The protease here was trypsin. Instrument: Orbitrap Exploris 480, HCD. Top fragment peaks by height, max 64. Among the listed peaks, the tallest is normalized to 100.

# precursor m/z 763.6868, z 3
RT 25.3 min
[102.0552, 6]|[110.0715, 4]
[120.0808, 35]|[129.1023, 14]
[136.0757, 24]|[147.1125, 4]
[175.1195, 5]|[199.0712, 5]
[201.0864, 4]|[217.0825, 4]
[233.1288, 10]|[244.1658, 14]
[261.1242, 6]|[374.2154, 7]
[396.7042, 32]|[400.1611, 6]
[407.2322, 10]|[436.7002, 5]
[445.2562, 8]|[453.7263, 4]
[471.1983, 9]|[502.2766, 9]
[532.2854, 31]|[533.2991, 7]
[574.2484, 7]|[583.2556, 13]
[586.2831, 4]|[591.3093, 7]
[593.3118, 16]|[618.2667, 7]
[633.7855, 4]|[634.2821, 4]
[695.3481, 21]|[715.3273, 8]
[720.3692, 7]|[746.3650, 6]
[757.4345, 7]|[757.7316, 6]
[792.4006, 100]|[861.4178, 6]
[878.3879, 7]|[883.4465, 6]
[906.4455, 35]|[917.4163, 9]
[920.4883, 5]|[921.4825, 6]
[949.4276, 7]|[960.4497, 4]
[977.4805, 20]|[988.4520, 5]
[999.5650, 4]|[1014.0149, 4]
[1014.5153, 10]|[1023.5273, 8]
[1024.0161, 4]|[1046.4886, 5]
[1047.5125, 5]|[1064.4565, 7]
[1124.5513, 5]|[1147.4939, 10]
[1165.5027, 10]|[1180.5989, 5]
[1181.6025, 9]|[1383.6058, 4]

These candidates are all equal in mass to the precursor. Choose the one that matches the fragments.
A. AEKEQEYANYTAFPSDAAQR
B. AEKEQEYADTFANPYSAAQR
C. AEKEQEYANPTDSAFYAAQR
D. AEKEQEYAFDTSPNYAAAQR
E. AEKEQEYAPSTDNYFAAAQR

Result: B, AEKEQEYADTFANPYSAAQR.

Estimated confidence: 0.99
Annotated peaks:
  102.0552 E immonium
  120.0808 F immonium
  136.0757 Y immonium
  175.1195 y1
  199.0712 internal DT-H2O
  201.0864 b2
  217.0825 internal DT
  233.1288 internal PY-CO
  261.1242 internal PY
  374.2154 y3
  396.7042 y7²⁺
  445.2562 y4
  453.7263 y8²⁺
  532.2854 y5
  574.2484 b10-H2O²⁺
  583.2556 b10²⁺
  586.2831 b5
  695.3481 y6
  715.3273 b6
  792.4006 y7
  878.3879 b7
  906.4455 y8
  949.4276 b8
  960.4497 y9-NH3
  977.4805 y9
  1064.4565 b9
  1124.5513 y10
  1147.4939 b10-H2O
  1165.5027 b10
  1383.6058 b12